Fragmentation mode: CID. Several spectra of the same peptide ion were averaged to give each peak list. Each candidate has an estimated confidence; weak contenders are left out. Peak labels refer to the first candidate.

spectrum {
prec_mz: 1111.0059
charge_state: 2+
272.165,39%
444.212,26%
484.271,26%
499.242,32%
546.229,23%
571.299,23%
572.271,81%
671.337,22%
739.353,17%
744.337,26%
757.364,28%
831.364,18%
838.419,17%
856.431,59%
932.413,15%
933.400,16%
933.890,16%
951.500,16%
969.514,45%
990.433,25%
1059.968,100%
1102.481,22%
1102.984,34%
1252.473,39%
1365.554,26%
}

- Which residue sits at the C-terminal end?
  R, arginine.

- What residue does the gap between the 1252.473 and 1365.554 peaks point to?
  Observed 113.081, residue mass 113.084, matched to leucine or isoleucine (L/I).

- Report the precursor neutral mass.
  The neutral mass is 2219.997 Da, from (m/z − 1.00728) × 2.

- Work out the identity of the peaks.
  272.17 is y2, 444.21 is y4, 572.27 is y6, 671.34 is y7, 831.36 is y8, 932.41 is y9, 1252.47 is y11, 1365.55 is y12, 484.27 is b4, 571.30 is b5, 757.36 is b7, 856.43 is b8, 969.51 is b9, 739.35 is b7-H2O, 838.42 is b8-H2O, 951.50 is b9-H2O, 1102.48 is parent-NH3²⁺, 933.40 is y9 M+1, 1102.98 is parent-NH3²⁺ M+1

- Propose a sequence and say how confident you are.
  EILQSADVIC[Carbamidomethyl]C[Carbamidomethyl]TC[Carbamidomethyl]VGAGDPR (confidence 99%)

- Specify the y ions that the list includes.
  y2, y4, y6, y7, y8, y9, y11 and y12.

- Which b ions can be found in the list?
  b4, b5, b7, b8 and b9.

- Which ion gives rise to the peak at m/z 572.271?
  Identity of m/z 572.271: y6 - the last 6 residues (GAGDPR), charge 1+.